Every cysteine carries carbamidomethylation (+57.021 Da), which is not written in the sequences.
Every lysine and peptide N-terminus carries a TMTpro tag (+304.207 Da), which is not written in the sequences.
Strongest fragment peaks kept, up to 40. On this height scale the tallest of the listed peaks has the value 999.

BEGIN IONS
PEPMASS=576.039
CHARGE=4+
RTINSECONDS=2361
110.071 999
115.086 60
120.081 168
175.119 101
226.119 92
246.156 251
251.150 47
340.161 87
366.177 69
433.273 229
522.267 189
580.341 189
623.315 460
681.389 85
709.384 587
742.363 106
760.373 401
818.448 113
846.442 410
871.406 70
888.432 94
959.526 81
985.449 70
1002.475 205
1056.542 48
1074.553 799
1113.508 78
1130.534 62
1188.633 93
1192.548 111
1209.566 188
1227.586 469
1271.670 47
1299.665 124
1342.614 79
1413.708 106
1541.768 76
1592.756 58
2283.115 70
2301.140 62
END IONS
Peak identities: 175.119 is y1 +R; 246.156 is y2 +A; 522.267 is y4 +FE; 623.315 is y5 +T; 760.373 is y6 +H; 888.432 is y7 +Q; 1002.475 is y8 +N; 1130.534 is y9 +Q; 1227.586 is y10 +P; 1342.614 is y11 +D; 1592.756 is y13 +HL; 433.273 is b1 +Q; 580.341 is b2 +F; 709.384 is b3 +E; 846.442 is b4 +H; 959.526 is b5 +L; 1074.553 is b6 +D; 1299.665 is b8 +PQ; 1413.708 is b9 +N; 1541.768 is b10 +Q; 742.363 is y6-H2O; 871.406 is y7-NH3; 985.449 is y8-NH3; 1113.508 is y9-NH3; 1209.566 is y10-H2O; 1056.542 is b6-H2O; 681.389 is a3; 818.448 is a4; 1271.670 is a8; 2301.140 is precursor; 226.119 is internal PQ; 251.150 is internal HL; 340.161 is internal PQN; 366.177 is internal HLD; 110.071 is H immonium; 120.081 is F immonium
Peptide: QFEHLDPQNQHTFEAR
Estimated confidence: firm
Matched intensity: 96%
Bond coverage: 14 of 15
Organism: Rattus norvegicus
Order not fixed by the main ion series: F13-E14

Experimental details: This sample is of Rattus norvegicus origin. Proteolysis was carried out with trypsin. The measurements were made on Q Exactive HF.